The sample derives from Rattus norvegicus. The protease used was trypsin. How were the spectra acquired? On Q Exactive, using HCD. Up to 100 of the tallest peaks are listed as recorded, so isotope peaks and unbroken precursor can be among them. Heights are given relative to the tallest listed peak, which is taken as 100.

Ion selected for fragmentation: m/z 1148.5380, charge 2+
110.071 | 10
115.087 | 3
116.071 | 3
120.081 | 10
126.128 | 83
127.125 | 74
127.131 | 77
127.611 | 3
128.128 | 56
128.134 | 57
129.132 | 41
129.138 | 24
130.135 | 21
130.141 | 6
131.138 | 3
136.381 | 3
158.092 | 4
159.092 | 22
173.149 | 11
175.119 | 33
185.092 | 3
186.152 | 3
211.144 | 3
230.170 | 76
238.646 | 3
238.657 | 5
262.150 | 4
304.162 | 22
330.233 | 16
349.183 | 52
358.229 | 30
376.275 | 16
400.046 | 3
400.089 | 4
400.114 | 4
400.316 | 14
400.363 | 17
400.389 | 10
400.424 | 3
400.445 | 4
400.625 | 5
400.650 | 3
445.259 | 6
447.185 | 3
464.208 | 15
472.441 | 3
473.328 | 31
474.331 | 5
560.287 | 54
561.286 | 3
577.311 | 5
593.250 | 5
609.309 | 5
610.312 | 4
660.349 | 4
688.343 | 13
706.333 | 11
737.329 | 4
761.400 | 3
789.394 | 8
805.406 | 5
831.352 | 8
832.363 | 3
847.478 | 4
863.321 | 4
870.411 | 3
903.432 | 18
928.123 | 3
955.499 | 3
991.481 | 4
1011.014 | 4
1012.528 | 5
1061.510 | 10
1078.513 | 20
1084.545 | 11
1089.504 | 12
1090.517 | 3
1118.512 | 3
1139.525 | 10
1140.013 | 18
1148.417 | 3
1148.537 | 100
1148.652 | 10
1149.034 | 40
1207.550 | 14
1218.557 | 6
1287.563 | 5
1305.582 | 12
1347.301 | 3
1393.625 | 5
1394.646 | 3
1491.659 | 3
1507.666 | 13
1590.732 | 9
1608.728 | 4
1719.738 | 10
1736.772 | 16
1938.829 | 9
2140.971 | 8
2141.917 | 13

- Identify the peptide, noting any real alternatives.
  [TMT6plex]-QSDQTNWESWVLEDSSR, 99%

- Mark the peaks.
  - 126.128: tag reporter
- 127.125: tag reporter
- 127.131: tag reporter
- 128.128: tag reporter
- 128.134: tag reporter
- 129.132: tag reporter
- 129.138: tag reporter
- 130.135: tag reporter
- 130.141: tag reporter
- 131.138: tag reporter
- 158.092: y1-NH3
- 159.092: imm W
- 175.119: y1
- 230.170: intact tag
- 262.150: y2
- 330.233: a1
- 349.183: y3
- 358.229: b1
- 445.259: b2
- 447.185: y4-NH3
- 464.208: y4
- 560.287: b3
- 561.286: b3 iso1
- 593.250: y5
- 660.349: a4
- 688.343: b4
- 706.333: y6
- 761.400: a5
- 789.394: b5
- 805.406: y7
- 903.432: b6
- 991.481: y8
- 1078.513: y9
- 1089.504: b7
- 1090.517: b7 iso1
- 1139.525: precursor-H2O^2
- 1140.013: precursor-NH3^2
- 1148.537: precursor^2
- 1149.034: precursor^2 iso1
- 1207.550: y10
- 1218.557: b8
- 1287.563: b9-H2O
- 1305.582: b9
- 1393.625: y11
- 1491.659: b10
- 1507.666: y12
- 1590.732: b11
- 1608.728: y13
- 1719.738: y14-NH3
- 1736.772: y14
- 1938.829: y16

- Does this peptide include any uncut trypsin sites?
  No.

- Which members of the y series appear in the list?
  y1, y2, y3, y4, y5, y6, y7, y8, y9, y10, y11, y12, y13, y14 and y16.